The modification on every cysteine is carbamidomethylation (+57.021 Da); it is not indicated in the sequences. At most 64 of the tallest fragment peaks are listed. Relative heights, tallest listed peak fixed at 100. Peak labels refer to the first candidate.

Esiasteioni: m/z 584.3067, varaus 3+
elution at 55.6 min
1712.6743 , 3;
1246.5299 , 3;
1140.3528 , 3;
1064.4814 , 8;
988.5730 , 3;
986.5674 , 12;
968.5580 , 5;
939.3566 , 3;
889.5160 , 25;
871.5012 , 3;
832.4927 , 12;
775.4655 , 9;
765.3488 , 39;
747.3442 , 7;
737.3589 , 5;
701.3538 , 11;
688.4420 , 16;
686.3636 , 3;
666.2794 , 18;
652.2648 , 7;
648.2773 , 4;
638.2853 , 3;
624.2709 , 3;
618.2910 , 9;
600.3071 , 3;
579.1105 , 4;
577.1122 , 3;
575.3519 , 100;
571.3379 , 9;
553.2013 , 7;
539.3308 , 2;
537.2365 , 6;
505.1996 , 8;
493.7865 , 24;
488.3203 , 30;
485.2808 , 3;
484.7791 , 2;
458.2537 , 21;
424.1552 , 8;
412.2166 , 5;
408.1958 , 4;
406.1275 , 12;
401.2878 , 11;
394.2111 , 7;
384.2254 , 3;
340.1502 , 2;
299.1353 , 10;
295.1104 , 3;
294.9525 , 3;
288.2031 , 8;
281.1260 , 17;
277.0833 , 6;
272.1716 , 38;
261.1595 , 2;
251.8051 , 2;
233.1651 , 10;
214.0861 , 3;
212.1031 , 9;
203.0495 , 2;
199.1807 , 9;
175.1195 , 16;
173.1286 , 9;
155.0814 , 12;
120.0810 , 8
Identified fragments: {"120.0810": "imm. F", "155.0814": "internal PG", "175.1195": "y_1", "212.1031": "internal PGG", "233.1651": "a_2", "261.1595": "b_2", "277.0833": "internal M[+15.9949]E", "288.2031": "y_2", "295.1104": "internal FM[+15.9949]", "299.1353": "internal PGGS", "401.2878": "y_3", "406.1275": "internal M[+15.9949]EE", "408.1958": "b_3", "412.2166": "internal PGGSL", "424.1552": "internal FM[+15.9949]E", "484.7791": "y_10-H2O++", "485.2808": "y_10-H2O++ isotope", "488.3203": "y_4", "493.7865": "y_10++", "505.1996": "internal M[+15.9949]EEV", "537.2365": "b_4", "553.2013": "internal FM[+15.9949]EE", "575.3519": "y_5", "638.2853": "a_5", "648.2773": "b_5-H2O", "666.2794": "b_5", "688.4420": "y_6", "701.3538": "b_6-CH4SO", "737.3589": "y_14-NH3++", "747.3442": "b_6-H2O", "765.3488": "b_6", "775.4655": "y_7", "832.4927": "y_8", "871.5012": "y_9-H2O", "889.5160": "y_9", "968.5580": "y_10-H2O", "986.5674": "y_10"}
Putative peptide: IFM[+15.9949]EEVPGGSLSSLLR (prob. 99%)
Mods: oxidation on M3 | Chemical formula: C77H127N19O25S | Monoisotopic mass: 1749.8971 Da | Precursor error: +0.7 ppm | Intensity explained: 72% | Bond coverage: 14 of 15 | Source protein: Mitogen-activated protein kinase kinase kinase 6 (MAP3K6, O95382) | Position in protein: 720-735 | Taxon: Homo sapiens | Stretches of unproven order: I1-F2

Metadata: Sample organism: Homo sapiens. Enzymatic digestion was performed using trypsin. The peptide ions were fragmented by HCD.